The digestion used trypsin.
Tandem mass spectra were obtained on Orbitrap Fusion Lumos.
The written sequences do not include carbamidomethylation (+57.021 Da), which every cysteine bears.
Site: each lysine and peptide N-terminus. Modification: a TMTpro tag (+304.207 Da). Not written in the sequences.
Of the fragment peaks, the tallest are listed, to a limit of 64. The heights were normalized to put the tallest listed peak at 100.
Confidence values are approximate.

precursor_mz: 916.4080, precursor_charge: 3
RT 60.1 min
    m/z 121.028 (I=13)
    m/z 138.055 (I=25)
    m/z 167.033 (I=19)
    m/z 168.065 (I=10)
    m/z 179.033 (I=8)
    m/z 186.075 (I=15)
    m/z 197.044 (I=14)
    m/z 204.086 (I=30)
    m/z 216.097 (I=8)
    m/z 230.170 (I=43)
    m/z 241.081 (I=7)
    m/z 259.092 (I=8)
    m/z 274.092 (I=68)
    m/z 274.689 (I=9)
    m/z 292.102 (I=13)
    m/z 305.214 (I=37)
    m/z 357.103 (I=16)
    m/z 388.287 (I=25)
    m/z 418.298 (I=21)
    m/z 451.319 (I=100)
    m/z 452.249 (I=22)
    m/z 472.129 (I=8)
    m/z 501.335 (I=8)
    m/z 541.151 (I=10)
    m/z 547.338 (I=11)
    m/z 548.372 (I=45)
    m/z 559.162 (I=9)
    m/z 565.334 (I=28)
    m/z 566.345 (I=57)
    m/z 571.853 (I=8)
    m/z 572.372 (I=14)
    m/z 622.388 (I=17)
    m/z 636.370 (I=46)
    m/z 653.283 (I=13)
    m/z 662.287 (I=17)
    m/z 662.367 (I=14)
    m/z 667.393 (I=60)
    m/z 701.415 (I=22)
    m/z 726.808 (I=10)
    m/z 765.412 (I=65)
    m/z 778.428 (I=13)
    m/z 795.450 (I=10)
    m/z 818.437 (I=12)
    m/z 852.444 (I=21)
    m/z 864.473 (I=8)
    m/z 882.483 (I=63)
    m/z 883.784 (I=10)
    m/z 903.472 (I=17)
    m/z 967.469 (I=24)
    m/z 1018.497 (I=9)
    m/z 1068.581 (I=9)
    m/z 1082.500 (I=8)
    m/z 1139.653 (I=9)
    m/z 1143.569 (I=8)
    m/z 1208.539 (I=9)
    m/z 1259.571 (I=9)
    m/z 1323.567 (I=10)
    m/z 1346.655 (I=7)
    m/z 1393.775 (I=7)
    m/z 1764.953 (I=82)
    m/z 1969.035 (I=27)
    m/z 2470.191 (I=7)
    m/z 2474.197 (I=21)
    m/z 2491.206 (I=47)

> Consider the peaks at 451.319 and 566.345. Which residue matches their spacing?
For a gap of 115.026, the match is aspartate (D), with residue mass 115.027.

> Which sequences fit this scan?
M(ox)LAESDDS(ph)GDEESVSQTDK
Chance of being right: 0.99

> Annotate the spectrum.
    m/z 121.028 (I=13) ?
    m/z 138.055 (I=25) ?
    m/z 167.033 (I=19) ?
    m/z 168.065 (I=10) ?
    m/z 179.033 (I=8) ?
    m/z 186.075 (I=15) ?
    m/z 197.044 (I=14) ?
    m/z 204.086 (I=30) ?
    m/z 216.097 (I=8) ?
    m/z 230.170 (I=43) ?
    m/z 241.081 (I=7) ?
    m/z 259.092 (I=8) ?
    m/z 274.092 (I=68) ?
    m/z 274.689 (I=9) ?
    m/z 292.102 (I=13) ?
    m/z 305.214 (I=37) tag ion
    m/z 357.103 (I=16) ?
    m/z 388.287 (I=25) ?
    m/z 418.298 (I=21) ?
    m/z 451.319 (I=100) y1
    m/z 452.249 (I=22) b1
    m/z 472.129 (I=8) ?
    m/z 501.335 (I=8) b2-CH4SO
    m/z 541.151 (I=10) ?
    m/z 547.338 (I=11) ?
    m/z 548.372 (I=45) ?
    m/z 559.162 (I=9) ?
    m/z 565.334 (I=28) b2
    m/z 566.345 (I=57) y2
    m/z 571.853 (I=8) ?
    m/z 572.372 (I=14) b3-CH4SO
    m/z 622.388 (I=17) ?
    m/z 636.370 (I=46) b3
    m/z 653.283 (I=13) ?
    m/z 662.287 (I=17) ?
    m/z 662.367 (I=14) ?
    m/z 667.393 (I=60) y3
    m/z 701.415 (I=22) b4-CH4SO
    m/z 726.808 (I=10) ?
    m/z 765.412 (I=65) b4
    m/z 778.428 (I=13) y4-NH3
    m/z 795.450 (I=10) y4
    m/z 818.437 (I=12) ?
    m/z 852.444 (I=21) b5
    m/z 864.473 (I=8) y5-H2O
    m/z 882.483 (I=63) y5
    m/z 883.784 (I=10) ?
    m/z 903.472 (I=17) b6-CH4SO
    m/z 967.469 (I=24) b6
    m/z 1018.497 (I=9) b7-CH4SO
    m/z 1068.581 (I=9) y7
    m/z 1082.500 (I=8) b7
    m/z 1139.653 (I=9) ?
    m/z 1143.569 (I=8) ?
    m/z 1208.539 (I=9) b9-H3PO4
    m/z 1259.571 (I=9) ?
    m/z 1323.567 (I=10) b10-H3PO4
    m/z 1346.655 (I=7) ?
    m/z 1393.775 (I=7) ?
    m/z 1764.953 (I=82) ?
    m/z 1969.035 (I=27) ?
    m/z 2470.191 (I=7) ?
    m/z 2474.197 (I=21) ?
    m/z 2491.206 (I=47) ?

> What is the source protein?
Oxysterol-binding protein 1 (Osbp, Q3B7Z2), residues 184 to 202.